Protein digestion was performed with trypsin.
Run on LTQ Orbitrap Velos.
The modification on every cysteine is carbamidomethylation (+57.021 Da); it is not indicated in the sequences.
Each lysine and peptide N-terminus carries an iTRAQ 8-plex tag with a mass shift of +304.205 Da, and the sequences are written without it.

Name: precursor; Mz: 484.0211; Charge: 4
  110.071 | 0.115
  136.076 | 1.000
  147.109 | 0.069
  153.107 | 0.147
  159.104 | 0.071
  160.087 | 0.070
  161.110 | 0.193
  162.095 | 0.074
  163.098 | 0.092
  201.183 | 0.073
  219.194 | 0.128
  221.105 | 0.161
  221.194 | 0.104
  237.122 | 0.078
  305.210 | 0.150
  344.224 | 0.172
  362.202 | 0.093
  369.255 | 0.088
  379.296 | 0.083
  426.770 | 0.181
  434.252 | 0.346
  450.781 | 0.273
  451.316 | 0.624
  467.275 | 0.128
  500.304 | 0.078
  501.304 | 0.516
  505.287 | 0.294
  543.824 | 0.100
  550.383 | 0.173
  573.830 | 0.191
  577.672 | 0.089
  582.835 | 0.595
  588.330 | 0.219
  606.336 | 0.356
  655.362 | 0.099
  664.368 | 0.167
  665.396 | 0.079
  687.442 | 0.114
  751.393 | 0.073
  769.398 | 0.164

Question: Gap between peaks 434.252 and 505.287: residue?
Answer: The residue mass of alanine (A) is 71.037, which matches the gap of 71.035.

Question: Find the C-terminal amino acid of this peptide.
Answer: Lysine, K.

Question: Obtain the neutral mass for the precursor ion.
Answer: It is 1932.055 Da, since (m/z − 1.00728) × 4 gives that value.

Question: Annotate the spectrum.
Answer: 451.32 (y1), 550.38 (y2), 687.44 (y3), 344.22 (y3++), 450.78 (y6++), 501.30 (y7++), 582.84 (y8++), 664.37 (y9++), 434.25 (b1), 505.29 (b2), 606.34 (b3), 769.40 (b4), 573.83 (y8-H2O++), 655.36 (y9-H2O++), 588.33 (b3-H2O), 751.39 (b4-H2O), 110.07 (imm. H), 136.08 (imm. Y), 305.21 (intact tag)

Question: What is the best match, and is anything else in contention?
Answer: EATYYTGGVHVK [0.99]